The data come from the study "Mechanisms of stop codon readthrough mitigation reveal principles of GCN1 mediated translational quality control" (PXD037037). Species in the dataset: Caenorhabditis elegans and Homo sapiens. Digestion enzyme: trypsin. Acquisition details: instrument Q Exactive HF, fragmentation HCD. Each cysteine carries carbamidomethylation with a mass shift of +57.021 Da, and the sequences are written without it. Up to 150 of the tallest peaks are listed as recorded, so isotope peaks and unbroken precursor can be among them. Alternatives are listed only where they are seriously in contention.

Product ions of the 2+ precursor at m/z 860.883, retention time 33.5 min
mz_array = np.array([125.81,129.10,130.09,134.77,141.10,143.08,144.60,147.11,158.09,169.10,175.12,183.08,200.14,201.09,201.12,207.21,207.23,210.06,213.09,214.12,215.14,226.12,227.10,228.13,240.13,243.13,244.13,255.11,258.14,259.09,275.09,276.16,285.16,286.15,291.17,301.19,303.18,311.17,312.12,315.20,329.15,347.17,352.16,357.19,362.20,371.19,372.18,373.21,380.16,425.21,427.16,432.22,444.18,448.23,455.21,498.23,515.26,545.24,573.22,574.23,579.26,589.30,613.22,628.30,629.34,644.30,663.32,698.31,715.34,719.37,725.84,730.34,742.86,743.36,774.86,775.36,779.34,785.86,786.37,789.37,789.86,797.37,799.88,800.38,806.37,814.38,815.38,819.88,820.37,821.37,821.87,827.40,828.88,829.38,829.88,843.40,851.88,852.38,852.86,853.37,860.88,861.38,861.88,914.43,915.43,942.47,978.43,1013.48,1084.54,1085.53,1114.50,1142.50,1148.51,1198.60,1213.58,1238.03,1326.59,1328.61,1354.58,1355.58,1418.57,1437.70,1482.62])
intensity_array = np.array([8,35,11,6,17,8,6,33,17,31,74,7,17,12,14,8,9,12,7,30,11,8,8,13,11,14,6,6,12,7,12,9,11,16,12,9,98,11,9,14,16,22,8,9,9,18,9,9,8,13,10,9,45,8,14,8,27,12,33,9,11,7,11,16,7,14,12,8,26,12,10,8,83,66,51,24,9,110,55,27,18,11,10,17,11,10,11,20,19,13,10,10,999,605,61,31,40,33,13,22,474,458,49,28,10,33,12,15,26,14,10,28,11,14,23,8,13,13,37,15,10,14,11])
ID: GDRDEGIAQAEM(ox)EQR, probability 99%
Chemical formula: C66H109N23O29S | Calculated mass: 1719.7482 Da | Backbone bonds with an ion: 12 of 14 | Protein match: Mitochondrial import inner membrane translocase subunit Tim21 (CELE_F56B3.11, Q9TXR7)
Fragment matches: 158.09: y1-NH3, 175.12: y1, 286.15: y2-NH3, 303.18: y2, 312.12: b3-NH3, 329.15: b3, 372.18: b7²⁺, 427.16: b4-NH3, 432.22: y3, 444.18: b4, 498.23: b10-H2O²⁺, 515.26: y4-CH4SO, 573.22: b5, 574.23: b5 M+1, 579.26: y4, 613.22: b6-NH3, 644.30: y5-CH4SO, 715.34: y6-CH4SO, 742.86: y13-CH4SO²⁺, 743.36: y13-CH4SO²⁺ M+1, 774.86: y13²⁺, 775.36: y13²⁺ M+1, 779.34: y6, 814.38: b8, 828.88: parent-CH4SO²⁺, 829.38: parent-CH4SO²⁺ M+1, 829.88: parent-CH4SO²⁺ M+2, 851.88: parent-H2O²⁺, 852.38: parent-H2O²⁺ M+1, 860.88: parent²⁺, 861.38: parent²⁺ M+1, 861.88: parent²⁺ M+2, 914.43: y8-CH4SO, 915.43: y8-CH4SO M+1, 978.43: y8, 1013.48: b10, 1084.54: y10-CH4SO, 1085.53: y10-CH4SO M+1, 1142.50: b11, 1148.51: y10, 1213.58: y11-CH4SO, 1328.61: y12-CH4SO, 1354.58: b13-CH4SO, 1355.58: b13-CH4SO M+1, 1418.57: b13